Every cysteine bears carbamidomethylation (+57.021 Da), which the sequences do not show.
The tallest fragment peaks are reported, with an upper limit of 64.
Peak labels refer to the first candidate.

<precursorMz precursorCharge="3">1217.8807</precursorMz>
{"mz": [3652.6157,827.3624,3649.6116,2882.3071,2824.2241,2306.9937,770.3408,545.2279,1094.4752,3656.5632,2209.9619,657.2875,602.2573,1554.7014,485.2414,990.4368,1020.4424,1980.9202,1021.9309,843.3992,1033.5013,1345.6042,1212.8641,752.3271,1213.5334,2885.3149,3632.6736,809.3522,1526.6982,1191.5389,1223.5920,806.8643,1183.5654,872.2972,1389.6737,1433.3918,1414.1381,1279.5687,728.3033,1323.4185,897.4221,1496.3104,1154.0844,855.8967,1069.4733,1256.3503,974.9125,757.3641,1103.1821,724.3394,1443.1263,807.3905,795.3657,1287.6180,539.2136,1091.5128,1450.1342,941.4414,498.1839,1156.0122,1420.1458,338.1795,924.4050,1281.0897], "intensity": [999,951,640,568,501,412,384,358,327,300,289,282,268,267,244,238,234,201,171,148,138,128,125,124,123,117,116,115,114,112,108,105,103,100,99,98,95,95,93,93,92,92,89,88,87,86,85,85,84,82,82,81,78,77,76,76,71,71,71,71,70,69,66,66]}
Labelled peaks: b(10) = 827.3624; y(29) = 2882.3071; y(22) = 2306.9937; b(9) = 770.3408; b(6) = 545.2279; b(13) = 1094.4752; y(21) = 2209.9619; y(5) = 657.2875; b(7) = 602.2573; y(3) = 485.2414; y(8) = 990.4368; y(19)²⁺ = 1020.4424; b(16) = 1345.6042; b(9)-H2O = 752.3271; b(10)-H2O = 809.3522; b(14) = 1191.5389; y(25)²⁺ = 1279.5687; y(12)-NH3²⁺ = 728.3033; y(2) = 338.1795; b(11) = 924.4050
Best candidate: GSQGSQGPAGPP[Oxidation]GPPGPP[Oxidation]GPP[Oxidation]GVSGGGYDFGFEGDFYR
Match confidence: 0.35

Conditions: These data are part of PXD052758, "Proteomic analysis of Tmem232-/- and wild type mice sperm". The specimen is from Mus musculus. Experimental condition: material: sperm from caudal epididymis; time: 8 weeks old; multiplexed genotypes: Tmem232 knockout and wild type. The protease used was trypsin. For these measurements the instrument was timsTOF Pro. Note that fragments of known charge are reported as if singly charged.